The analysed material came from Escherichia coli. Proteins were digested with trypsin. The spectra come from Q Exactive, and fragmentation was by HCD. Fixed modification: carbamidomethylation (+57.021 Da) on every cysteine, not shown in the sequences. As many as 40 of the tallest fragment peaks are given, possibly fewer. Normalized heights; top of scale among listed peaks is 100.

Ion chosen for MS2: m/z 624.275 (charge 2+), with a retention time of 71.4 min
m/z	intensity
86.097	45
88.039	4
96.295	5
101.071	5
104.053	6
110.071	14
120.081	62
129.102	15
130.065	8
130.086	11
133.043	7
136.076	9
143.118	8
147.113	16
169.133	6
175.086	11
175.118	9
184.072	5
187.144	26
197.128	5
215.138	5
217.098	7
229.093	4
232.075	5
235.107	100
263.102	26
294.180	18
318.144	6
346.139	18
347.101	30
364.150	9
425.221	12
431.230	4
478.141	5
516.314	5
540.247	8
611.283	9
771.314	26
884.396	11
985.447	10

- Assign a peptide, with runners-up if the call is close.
  DFTLCADMFK
Match probability: 99%

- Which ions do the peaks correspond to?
  147.113 [y1 +K], 294.180 [y2 +F], 425.221 [y3 +M], 540.247 [y4 +D], 611.283 [y5 +A], 771.314 [y6 +C], 884.396 [y7 +L], 985.447 [y8 +T], 263.102 [b2 +DF], 364.150 [b3 +T], 129.102 [y1-H2O], 130.086 [y1-NH3], 346.139 [b3-H2O], 88.039 [a1], 235.107 [a2], 187.144 [internal TL-CO], 197.128 [internal TL-H2O], 215.138 [internal TL], 232.075 [internal CA], 347.101 [internal CAD], 478.141 [internal CADM], 86.097 [imm(L/I)], 104.053 [imm(M)], 120.081 [imm(F)], 133.043 [imm(C(cam))]